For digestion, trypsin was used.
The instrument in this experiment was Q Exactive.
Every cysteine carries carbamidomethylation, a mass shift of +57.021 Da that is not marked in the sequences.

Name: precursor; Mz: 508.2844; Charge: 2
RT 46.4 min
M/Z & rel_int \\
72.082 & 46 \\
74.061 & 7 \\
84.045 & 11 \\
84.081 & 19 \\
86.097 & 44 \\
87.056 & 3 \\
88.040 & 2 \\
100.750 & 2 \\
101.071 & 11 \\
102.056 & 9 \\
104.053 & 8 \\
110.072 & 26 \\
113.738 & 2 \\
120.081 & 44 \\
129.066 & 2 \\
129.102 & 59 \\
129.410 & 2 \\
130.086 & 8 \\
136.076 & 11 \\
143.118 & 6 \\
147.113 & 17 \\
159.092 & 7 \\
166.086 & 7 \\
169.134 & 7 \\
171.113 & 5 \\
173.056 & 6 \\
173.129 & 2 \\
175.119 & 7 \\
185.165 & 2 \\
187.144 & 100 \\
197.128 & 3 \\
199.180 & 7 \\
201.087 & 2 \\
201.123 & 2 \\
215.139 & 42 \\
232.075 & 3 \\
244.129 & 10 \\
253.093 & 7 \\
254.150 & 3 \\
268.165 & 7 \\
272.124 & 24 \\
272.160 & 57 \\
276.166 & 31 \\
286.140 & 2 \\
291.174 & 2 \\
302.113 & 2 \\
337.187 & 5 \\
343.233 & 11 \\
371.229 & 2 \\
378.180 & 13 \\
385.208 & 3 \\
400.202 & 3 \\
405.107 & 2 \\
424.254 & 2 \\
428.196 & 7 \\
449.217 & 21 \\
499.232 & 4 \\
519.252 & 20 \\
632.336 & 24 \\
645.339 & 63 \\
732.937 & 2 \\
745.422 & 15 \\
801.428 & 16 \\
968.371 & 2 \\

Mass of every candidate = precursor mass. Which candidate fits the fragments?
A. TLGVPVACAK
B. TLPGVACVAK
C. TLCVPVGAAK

Answer: A
Count the b and y ions that match: 8 for A, 3 for B and 3 for C.

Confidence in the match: 99%
Explained peaks: imm. V = 72.082 | a1 = 74.061 | imm. K-NH3 = 84.081 | imm. L/I = 86.097 | y1-H2O = 129.102 | y1-NH3 = 130.086 | int. LG-CO = 143.118 | y1 = 147.113 | int. LG = 171.113 | a2 = 187.144 | b2-H2O = 197.128 | y2-NH3 = 201.123 | b2 = 215.139 | int. AC = 232.075 | b3-H2O = 254.150 | int. PVA = 268.165 | b3 = 272.160 | a4 = 343.233 | b4 = 371.229 | y3 = 378.180 | int. PVAC = 428.196 | y4 = 449.217 | int. PVACA = 499.232 | y6 = 645.339 | y8 = 801.428
Likely interfering peptide: DGVILGADTR (2+), giving b2 = 173.056 | y1 = 175.119 | b3 = 272.124 | y2 = 276.166 | b4 = 385.208 | y5 = 519.252 | y6 = 632.336 | y7 = 745.422